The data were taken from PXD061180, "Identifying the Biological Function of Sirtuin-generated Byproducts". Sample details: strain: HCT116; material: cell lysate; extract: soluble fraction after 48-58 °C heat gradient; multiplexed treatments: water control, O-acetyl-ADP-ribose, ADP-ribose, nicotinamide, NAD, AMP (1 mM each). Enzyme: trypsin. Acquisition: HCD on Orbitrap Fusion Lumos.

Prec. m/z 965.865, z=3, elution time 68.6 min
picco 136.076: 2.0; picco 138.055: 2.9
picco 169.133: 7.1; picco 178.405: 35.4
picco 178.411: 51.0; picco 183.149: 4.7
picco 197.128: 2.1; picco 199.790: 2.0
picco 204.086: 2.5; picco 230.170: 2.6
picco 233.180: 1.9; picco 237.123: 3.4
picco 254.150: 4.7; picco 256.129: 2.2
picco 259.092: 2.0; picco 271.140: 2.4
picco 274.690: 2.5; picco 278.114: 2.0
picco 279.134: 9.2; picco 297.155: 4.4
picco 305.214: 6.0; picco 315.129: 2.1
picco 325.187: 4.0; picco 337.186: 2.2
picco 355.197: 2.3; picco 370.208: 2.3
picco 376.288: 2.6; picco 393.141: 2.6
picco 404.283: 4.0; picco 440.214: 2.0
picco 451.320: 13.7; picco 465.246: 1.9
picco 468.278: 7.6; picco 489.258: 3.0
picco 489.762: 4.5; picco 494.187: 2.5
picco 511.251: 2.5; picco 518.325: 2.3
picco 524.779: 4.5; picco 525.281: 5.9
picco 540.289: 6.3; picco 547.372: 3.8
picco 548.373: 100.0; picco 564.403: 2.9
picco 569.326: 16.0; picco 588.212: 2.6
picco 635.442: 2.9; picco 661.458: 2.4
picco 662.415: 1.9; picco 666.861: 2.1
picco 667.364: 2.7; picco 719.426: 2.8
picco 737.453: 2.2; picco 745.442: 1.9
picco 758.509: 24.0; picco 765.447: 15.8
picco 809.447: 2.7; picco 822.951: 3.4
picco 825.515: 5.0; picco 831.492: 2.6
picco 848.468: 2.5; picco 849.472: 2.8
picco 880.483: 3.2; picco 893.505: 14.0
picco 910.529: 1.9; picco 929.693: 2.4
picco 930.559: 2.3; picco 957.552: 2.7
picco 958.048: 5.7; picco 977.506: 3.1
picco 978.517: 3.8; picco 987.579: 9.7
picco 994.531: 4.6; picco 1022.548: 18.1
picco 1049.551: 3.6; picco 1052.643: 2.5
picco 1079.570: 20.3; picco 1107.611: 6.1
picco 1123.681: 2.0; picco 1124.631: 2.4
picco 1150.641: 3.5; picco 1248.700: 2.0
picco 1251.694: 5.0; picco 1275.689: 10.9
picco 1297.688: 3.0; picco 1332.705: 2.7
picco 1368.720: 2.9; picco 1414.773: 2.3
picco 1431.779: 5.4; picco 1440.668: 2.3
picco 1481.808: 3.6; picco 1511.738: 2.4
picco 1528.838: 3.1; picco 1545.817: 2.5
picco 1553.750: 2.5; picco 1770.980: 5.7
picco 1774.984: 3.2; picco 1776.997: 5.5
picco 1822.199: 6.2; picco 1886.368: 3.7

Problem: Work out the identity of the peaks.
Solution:
Y immonium	136.076
internal PV-CO	169.133
internal PV	197.128
internal GPV	254.150
internal GVN	271.140
y2^2	274.690
internal YGG	278.114
tag ion	305.214
internal QQ[Deamidated]G	315.129
internal PVQ	325.187
internal VGVN	370.208
internal YGGD	393.141
y1	451.320
b1	468.278
internal PVQQ[Deamidated]G	511.251
y2	548.373
b2	569.326
y3	661.458
y10-NH3^2	667.364
a4	737.453
y4	758.509
b4	765.447
b5	893.505
y6	930.559
y7	987.579
b6	1022.548
b7	1079.570
y8	1150.641
y9	1251.694
b9	1275.689
b10	1332.705
b11	1431.779
b12	1545.817

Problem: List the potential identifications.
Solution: [TMTpro]-YTPVQQ[Deamidated]GPVGVNVTYGGDPIPK[TMTpro]
Certainty: confident, 98%
Other possibilities: none found